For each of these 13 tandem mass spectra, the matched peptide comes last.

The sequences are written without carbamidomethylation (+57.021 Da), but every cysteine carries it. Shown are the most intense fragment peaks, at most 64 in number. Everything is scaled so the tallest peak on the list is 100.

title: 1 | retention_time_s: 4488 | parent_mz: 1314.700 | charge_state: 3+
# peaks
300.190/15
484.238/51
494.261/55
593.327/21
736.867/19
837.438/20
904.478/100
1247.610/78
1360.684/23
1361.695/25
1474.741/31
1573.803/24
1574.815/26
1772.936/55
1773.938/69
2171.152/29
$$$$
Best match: SLVSDDKKDTGTIEIVAPLSGEIVNIEDVPDVVFAEK
Probability correct: 0.90
Matched intensity: 92%
Annotation:
ion	m/z
y4+	494.261
y5+	593.327
y8+	904.478
y13+	1474.741
y14+	1573.803
b3+	300.190
b12+	1247.610
b13+	1360.684
b17+	1772.936
b5-H2O+	484.238
b14-NH3++	736.867
b13+ 13C	1361.695
y14+ 13C	1574.815
b17+ 13C	1773.938

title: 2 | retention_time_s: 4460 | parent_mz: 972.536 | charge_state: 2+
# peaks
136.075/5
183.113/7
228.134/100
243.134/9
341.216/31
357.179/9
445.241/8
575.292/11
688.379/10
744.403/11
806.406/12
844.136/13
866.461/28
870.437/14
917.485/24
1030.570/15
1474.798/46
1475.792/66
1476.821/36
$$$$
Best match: LNLEPSFILTQLGWNAK
Probability correct: 0.90
Matched intensity: 72%
Annotation:
ion	m/z
y5+	575.292
y6+	688.379
y8+	917.485
y9+	1030.570
y13+	1474.798
b2+	228.134
b3+	341.216
internal LE	243.134
internal NLE	357.179
internal PSFI	445.241
y13+ 13C	1475.792

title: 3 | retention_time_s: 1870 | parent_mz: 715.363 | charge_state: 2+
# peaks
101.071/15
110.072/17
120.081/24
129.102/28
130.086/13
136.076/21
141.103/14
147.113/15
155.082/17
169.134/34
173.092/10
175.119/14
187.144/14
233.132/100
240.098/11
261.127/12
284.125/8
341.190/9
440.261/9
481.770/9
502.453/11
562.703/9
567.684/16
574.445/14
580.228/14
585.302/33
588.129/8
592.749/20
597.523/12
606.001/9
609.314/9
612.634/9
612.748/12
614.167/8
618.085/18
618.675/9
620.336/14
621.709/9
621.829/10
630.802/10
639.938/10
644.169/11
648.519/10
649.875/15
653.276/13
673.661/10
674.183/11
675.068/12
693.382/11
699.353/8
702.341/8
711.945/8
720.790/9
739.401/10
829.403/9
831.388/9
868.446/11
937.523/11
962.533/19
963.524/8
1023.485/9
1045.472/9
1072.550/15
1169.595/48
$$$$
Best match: M(+15.99)IPGFEEGLVGHK
Probability correct: 0.99
Matched intensity: 37%
Annotation:
ion	m/z
y1+	147.113
y3+	341.190
y4+	440.261
y7+	739.401
y8+	868.446
y10+	1072.550
y11+	1169.595
y11++	585.302
b2+	261.127
y1-H2O+	129.102
y1-NH3+	130.086
a2+	233.132
imm H	110.072
imm F	120.081

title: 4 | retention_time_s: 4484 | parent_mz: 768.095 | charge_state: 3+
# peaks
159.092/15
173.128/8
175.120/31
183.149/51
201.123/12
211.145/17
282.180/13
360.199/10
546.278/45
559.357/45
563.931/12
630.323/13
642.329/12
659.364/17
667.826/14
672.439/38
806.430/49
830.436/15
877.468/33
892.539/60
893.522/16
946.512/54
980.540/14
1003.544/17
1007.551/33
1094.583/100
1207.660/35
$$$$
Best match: LSPIAEQLDKISDGYISALLR
Probability correct: 0.90
Matched intensity: 64%
Annotation:
ion	m/z
y1+	175.120
y5+	559.357
y6+	672.439
y8+	892.539
y9+	1007.551
y10+	1094.583
y11+	1207.660
y17++	946.512
b2+	201.123
a2+	173.128
internal PI-CO	183.149
internal PI	211.145
internal PIA	282.180

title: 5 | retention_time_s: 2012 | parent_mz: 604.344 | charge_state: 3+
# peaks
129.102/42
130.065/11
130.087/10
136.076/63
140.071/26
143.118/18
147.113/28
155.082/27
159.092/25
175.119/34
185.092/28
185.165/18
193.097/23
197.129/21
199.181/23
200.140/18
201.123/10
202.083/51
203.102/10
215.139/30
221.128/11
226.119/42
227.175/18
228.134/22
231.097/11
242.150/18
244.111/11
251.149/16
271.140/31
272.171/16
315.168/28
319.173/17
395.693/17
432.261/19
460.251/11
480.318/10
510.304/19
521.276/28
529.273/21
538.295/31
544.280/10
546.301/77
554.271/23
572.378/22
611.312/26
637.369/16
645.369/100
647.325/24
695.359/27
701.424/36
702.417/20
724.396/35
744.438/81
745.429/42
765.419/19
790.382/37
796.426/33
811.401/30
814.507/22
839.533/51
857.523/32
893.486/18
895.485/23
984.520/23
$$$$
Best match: ETPQKEQILVVNLSGR
Probability correct: 0.90
Matched intensity: 28%
Annotation:
ion	m/z
y1+	175.119
y3+	319.173
y4+	432.261
y5+	546.301
y6+	645.369
y7+	744.438
y8+	857.523
b2+	231.097
y5-NH3+	529.273
a2+	203.102
internal NLS	315.168
internal PQKEQ	611.312
internal PQKEQI	724.396

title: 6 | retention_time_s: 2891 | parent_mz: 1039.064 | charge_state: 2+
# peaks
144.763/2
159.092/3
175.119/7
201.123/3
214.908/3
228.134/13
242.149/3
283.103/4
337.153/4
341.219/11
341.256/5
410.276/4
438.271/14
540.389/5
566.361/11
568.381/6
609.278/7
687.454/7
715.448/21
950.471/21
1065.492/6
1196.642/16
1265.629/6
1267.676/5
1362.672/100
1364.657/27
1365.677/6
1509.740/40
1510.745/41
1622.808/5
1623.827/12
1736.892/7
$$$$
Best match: KVLNIFPSIDTGVCATSVR
Probability correct: 0.90
Matched intensity: 73%
Annotation:
ion	m/z
y1+	175.119
y9+	950.471
y10+	1065.492
y12+	1265.629
y13+	1362.672
y14+	1509.740
y15+	1622.808
b3+	341.256
b5+	568.381
b6+	715.448
b4-NH3+	438.271
a5+	540.389
a6+	687.454
internal SI	201.123
internal LN	228.134
internal LNI	341.219
y14+ 13C	1510.745

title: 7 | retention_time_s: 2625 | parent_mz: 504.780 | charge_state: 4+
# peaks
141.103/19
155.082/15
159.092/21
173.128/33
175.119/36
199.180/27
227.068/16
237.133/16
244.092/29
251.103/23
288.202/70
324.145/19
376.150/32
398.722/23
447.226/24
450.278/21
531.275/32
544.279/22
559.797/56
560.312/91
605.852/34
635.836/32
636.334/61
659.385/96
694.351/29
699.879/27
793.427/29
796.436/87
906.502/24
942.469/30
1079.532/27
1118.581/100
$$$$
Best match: ILDYIKPDYVHVLSQGR
Probability correct: 0.90
Matched intensity: 39%
Annotation:
ion	m/z
y1+	175.119
y4+	447.226
y5+	560.312
y6+	659.385
y7+	796.436
y7++	398.722
y11++	635.836
y12++	699.879
a2+	199.180
internal PDY	376.150

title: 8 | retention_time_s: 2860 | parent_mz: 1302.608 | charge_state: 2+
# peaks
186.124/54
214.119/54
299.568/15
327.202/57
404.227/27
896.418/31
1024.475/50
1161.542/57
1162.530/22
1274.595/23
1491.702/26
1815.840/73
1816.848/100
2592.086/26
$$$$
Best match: NVLCTSNPVESELHQEAYEWAK
Probability correct: 0.90
Matched intensity: 85%
Annotation:
ion	m/z
y3+	404.227
y7+	896.418
y8+	1024.475
y9+	1161.542
y10+	1274.595
y15+	1815.840
b2+	214.119
b3+	327.202
a2+	186.124
y15+ 13C	1816.848

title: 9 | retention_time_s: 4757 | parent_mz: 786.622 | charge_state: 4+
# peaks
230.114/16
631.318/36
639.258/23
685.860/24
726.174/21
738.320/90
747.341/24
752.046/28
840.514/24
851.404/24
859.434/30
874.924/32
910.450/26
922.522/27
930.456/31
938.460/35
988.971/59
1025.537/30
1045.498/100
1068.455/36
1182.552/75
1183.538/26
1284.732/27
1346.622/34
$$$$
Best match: DSHPMAVLCGVTGALAAFYHDALDVNNER
Probability correct: 0.90
Matched intensity: 63%
Annotation:
ion	m/z
y5+	631.318
y7+	859.434
y8+	930.456
y9+	1045.498
y10+	1182.552
y17++	938.460
y18++	988.971
b6+	639.258
b7+	738.320
b8+	851.404
b10+	1068.455
internal TGA	230.114

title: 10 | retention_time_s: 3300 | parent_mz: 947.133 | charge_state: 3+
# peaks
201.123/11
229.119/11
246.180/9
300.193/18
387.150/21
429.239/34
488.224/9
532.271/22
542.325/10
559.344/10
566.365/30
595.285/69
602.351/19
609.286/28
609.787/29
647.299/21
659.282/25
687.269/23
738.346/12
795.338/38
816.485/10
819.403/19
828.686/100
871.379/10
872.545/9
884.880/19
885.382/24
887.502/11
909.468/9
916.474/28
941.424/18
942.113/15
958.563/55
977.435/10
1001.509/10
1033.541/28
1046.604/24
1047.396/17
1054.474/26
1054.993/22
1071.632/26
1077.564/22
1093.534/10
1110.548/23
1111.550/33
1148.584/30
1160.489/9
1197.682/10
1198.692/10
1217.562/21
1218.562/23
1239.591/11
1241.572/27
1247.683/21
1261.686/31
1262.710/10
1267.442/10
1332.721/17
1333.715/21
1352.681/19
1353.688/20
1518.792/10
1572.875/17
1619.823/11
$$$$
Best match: DGVDYHSSADLTGQANHIAATIGADIVK
Probability correct: 0.90
Matched intensity: 26%
Annotation:
ion	m/z
y2+	246.180
y6+	602.351
y8+	816.485
y9+	887.502
y10+	958.563
y11+	1071.632
y21++	1033.541
b4+	387.150
b6+	687.269
b10+	1047.396
b11+	1160.489
b17++	884.880
b18++	941.424
y27-H2O++	1353.688
b21-NH3++	1054.474
a6+	659.282
b17++ 13C	885.382

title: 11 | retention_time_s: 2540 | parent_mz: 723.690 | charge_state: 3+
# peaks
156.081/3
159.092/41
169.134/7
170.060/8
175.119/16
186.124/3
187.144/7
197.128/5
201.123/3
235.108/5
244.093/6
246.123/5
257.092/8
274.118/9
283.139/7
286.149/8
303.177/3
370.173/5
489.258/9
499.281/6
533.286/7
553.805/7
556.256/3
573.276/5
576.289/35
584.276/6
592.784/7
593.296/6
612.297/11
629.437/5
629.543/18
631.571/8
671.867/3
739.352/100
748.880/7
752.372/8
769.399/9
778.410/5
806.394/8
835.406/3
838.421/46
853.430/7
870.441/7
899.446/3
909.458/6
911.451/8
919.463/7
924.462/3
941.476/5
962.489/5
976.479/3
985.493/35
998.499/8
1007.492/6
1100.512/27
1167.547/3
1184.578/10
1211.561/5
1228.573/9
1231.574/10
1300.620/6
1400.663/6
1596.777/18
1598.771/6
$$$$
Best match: WSNGKPVTAQDFVYSWQR
Probability correct: 0.99
Matched intensity: 72%
Annotation:
ion	m/z
y1+	175.119
y2+	303.177
y3+	489.258
y4+	576.289
y5+	739.352
y5++	370.173
y6+	838.421
y7+	985.493
y8+	1100.512
y9+	1228.573
y11+	1400.663
y13+	1596.777
b2+	274.118
b5+	573.276
b7+	769.399
b8+	870.441
b9+	941.476
b11+	1184.578
b11++	592.784
y2-NH3+	286.149
y9-NH3+	1211.561
b5-NH3+	556.256
b7-NH3+	752.372
b8-NH3+	853.430
b9-NH3+	924.462
b11-NH3+	1167.547
b11-NH3++	584.276
a2+	246.123
internal PV-CO	169.134
internal GK	186.124
internal PV	197.128
internal VT	201.123
internal QD	244.093
internal PVTAQD	612.297
imm W	159.092

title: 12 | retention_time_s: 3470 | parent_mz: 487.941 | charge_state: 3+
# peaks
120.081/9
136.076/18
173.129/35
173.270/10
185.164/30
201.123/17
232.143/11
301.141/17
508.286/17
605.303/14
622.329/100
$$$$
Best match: LVSIENALNYLGR
Probability correct: 0.90
Matched intensity: 87%
Annotation:
ion	m/z
y2+	232.143
y4+	508.286
y5+	622.329
y5-NH3+	605.303
a2+	185.164
internal SI-CO	173.129
internal SI	201.123
imm Y	136.076

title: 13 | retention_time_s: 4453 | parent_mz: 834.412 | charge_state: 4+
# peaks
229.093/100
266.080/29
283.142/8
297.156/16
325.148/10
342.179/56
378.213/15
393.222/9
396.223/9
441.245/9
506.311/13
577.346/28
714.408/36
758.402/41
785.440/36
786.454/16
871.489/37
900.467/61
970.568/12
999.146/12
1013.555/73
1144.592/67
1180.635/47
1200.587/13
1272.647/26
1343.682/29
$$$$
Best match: NNIVYFGLDKYDVSSEFAQMLDAHAAFLR
Probability correct: 0.90
Matched intensity: 69%
Annotation:
ion	m/z
y4+	506.311
y5+	577.346
y6+	714.408
y7+	785.440
y7++	393.222
y8+	900.467
y9+	1013.555
y10+	1144.592
y11+	1272.647
y12+	1343.682
b2+	229.093
b3+	342.179
b4+	441.245
b3-NH3+	325.148

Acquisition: Protein cleavage by trypsin. Fragment spectra were generated by HCD and measured on Q Exactive HF.